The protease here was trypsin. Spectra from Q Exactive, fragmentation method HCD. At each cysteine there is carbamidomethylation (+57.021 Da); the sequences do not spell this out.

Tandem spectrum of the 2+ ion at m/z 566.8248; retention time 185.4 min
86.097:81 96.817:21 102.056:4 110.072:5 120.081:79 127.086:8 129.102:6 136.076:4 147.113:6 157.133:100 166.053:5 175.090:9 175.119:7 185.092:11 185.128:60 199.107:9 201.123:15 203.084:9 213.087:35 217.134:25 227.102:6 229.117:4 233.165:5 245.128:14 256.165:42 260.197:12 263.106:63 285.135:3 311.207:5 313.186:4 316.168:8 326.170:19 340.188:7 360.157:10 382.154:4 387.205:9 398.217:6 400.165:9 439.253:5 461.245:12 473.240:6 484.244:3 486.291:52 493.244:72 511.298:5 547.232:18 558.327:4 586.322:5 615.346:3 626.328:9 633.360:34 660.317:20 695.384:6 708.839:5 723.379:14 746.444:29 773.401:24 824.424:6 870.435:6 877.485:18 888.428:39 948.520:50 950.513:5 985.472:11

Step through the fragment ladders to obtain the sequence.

At charge 2+, a precursor m/z of 566.8248 gives a neutral mass of 1131.635 Da.

The y-ion series, read from the C-terminus, with a start of 19.018 (water plus a proton):
y1 147.113: +128.095 = K
y2 260.197: +113.084 = L/I
y4 486.291: +226.094 = maybe E + P; order not shown
y5 633.360: +147.069 = F
y6 746.444: +113.084 = L/I
y7 877.485: +131.041 = M
y8 948.520: +71.035 = A
Remaining mass between the last y ion and MH+: 184.12 = maybe A + L/I; order not shown

The b ions, taken from the N-terminus, build up from a proton (1.007):
b2 185.128: +184.121 = maybe A + L/I; order not shown
b3 256.165: +71.037 = A
b4 387.205: +131.040 = M

So far the sequence reads [184.121]AMLF[226.094]LK, with masses in place of the unread parts. L = Leu or Ile.

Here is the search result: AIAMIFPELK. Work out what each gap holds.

184.121 Da is AI, whose residues add up to 184.121.
226.094 Da is PE, whose residues add up to 226.095.
The whole peptide comes to 1131.636 Da, against 1131.635 measured.

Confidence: 99%
Fragment assignments: y1 at 147.113, y2 at 260.197, y4 at 486.291, y5 at 633.360, y6 at 746.444, y7 at 877.485, y8 at 948.520, b2 at 185.128, b3 at 256.165, b4 at 387.205, y1-H2O at 129.102, y5-H2O at 615.346, a2 at 157.133, int AM-CO at 175.090, int PE-CO at 199.107, int AM at 203.084, int FP-CO at 217.134, int PE at 227.102, int FP at 245.128, int IAM at 316.168, int PEL at 340.188, L/I immonium at 86.097, E immonium at 102.056, F immonium at 120.081